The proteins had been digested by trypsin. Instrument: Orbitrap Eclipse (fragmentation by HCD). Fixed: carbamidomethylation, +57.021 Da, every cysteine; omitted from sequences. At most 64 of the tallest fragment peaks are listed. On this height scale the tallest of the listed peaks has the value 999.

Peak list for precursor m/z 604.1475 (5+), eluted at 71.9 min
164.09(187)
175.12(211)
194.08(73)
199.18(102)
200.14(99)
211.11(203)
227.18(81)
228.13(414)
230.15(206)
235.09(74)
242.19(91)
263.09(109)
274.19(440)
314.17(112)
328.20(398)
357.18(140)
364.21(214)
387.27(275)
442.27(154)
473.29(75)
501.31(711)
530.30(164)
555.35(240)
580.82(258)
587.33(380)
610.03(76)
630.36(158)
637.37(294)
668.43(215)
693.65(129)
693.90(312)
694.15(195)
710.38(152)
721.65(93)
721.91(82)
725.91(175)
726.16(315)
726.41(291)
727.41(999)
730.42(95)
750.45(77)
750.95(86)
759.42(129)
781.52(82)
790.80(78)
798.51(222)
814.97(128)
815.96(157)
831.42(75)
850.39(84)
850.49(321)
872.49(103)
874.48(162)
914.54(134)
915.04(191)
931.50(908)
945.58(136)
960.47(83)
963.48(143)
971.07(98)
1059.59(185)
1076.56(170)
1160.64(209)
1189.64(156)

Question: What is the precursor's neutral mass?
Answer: Neutral mass = 5 × (m/z − 1.00728) = 3015.701 Da.

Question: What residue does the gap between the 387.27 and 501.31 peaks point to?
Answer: It works out to 114.04, which fits asparagine (N) (residue mass 114.04).

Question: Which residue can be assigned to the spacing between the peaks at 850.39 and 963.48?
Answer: A gap of 113.09 fits leucine or isoleucine (L/I), residue mass 113.08.

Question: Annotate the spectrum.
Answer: 175.12 (y1+), 199.18 (int(LI-CO)), 200.14 (a2+), 211.11 (b2-NH3+), 227.18 (int(LI)), 228.13 (b2+), 230.15 (int(TK)), 242.19 (int(LK)), 274.19 (y2+), 314.17 (int(AEL)), 357.18 (b3+), 364.21 (y6++), 387.27 (y3+), 442.27 (int(LKAE)), 501.31 (y4+), 530.30 (y9++), 580.82 (y10++), 610.03 (y16+++), 630.36 (y5+), 637.37 (y11++), 693.90 (y12++), 710.38 (y6-NH3+), 727.41 (y6+), 750.45 (y13++), 750.95 (y13++ 13C), 759.42 (b13++), 814.97 (y14++), 815.96 (b14++), 850.39 (b7+), 850.49 (y15++), 872.49 (b15++), 874.48 (y7+), 914.54 (y16++), 915.04 (y16++ 13C), 931.50 (y8+), 963.48 (b8+), 971.07 (y17++), 1059.59 (y9+), 1076.56 (b9+), 1160.64 (y10+), 1189.64 (b10+)

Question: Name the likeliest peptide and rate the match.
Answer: VQEYKDSLILKAELLITKGFPENIVR (confident)

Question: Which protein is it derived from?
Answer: LD45860p (REG, Q9V3P3), residues 9 to 34.